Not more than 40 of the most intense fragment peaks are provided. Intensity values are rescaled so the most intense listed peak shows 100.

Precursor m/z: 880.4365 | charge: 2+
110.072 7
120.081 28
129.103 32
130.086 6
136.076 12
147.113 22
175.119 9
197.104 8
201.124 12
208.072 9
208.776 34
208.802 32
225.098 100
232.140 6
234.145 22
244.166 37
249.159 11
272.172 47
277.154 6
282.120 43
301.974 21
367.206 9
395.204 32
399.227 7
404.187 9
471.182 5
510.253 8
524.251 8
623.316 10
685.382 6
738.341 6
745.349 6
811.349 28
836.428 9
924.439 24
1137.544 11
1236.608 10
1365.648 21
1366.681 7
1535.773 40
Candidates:
1. SHGIEVNVLGEDFESK | 90%
Mods: none; Calculated mass: 1758.8424 Da; Mass error: +9.1 ppm; Matched intensity: 64%; Neutral mass: 1758.858 Da
Peak identities: 110.072 [imm. H] | 120.081 [imm. F] | 129.103 [y1-H2O] | 130.086 [y1-NH3] | 147.113 [y1] | 197.104 [a2] | 225.098 [b2] | 234.145 [y2] | 282.120 [b3] | 367.206 [a4] | 395.204 [b4] | 399.227 [internal GIEV] | 510.253 [y4] | 524.251 [b5] | 623.316 [b6] | 811.349 [y7] | 836.428 [b8] | 924.439 [y8] | 1137.544 [y10] | 1236.608 [y11] | 1365.648 [y12] | 1535.773 [y14]

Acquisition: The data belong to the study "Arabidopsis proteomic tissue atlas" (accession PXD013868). Species: Arabidopsis thaliana. Conditions of this sample: strain: Columbia-0; genotype: wild type. Protein cleavage by trypsin. Which instrument and fragmentation? Q Exactive HF and HCD.